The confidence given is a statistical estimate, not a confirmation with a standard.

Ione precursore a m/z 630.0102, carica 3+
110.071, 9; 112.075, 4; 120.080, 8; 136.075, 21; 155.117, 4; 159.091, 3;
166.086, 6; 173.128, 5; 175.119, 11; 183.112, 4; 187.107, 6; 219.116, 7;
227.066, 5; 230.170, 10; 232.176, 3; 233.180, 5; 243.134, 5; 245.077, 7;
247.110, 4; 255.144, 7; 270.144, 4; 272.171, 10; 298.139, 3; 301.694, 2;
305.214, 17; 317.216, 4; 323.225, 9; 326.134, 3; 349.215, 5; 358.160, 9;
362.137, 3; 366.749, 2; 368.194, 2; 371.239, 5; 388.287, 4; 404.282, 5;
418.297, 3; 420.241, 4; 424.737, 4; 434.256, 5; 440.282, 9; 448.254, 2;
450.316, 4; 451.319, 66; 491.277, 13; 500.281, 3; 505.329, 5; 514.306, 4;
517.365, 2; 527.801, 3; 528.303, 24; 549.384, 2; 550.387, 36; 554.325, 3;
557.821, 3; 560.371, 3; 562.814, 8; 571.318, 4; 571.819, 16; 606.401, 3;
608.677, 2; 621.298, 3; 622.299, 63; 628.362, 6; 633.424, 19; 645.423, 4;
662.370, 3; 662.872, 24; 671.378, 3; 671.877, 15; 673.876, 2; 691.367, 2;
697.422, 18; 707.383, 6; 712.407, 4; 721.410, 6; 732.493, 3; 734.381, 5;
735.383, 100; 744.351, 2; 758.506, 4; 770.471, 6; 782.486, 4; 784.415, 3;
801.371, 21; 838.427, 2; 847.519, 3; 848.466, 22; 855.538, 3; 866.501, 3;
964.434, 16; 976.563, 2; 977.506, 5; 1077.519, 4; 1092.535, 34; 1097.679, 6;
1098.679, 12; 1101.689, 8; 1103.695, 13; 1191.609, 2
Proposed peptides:
  [+304.2071]-DSDIIEDVM[+15.9949]VK[+304.2071] [secure]
Modifications: a TMTpro tag on the N-terminus, oxidation on M9 and a TMTpro tag on K11
Molecular formula: C69[13C]14H140N14[15N]4O28S
Precursor error: -3.6 ppm
Explained intensity: 46%
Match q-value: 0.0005
Protein match: Endonuclease domain-containing 1 protein (ENDOD1, O94919)
Location: 242-252
Measured neutral mass: 1887.009 Da
Marked peaks:
735.383	b4
451.319	y1
622.299	b3
550.387	y2
1092.535	b7
848.466	b5
633.424	y3-CH4SO
697.422	y3
305.214	tag ion
358.160	int(IED)
707.383	a4
977.506	b6
349.215	y3++
420.241	b1
317.216	y3-CH4SO++
732.493	y4-CH4SO
847.519	y5-CH4SO
362.137	int(DVM[+15.9949])
1191.609	b8
608.677	prec-CH4SO+++
976.563	y6-CH4SO

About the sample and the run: The sample was prepared from Homo sapiens. The proteins had been digested by trypsin. Fragmentation by HCD; spectra measured on Orbitrap Exploris 480.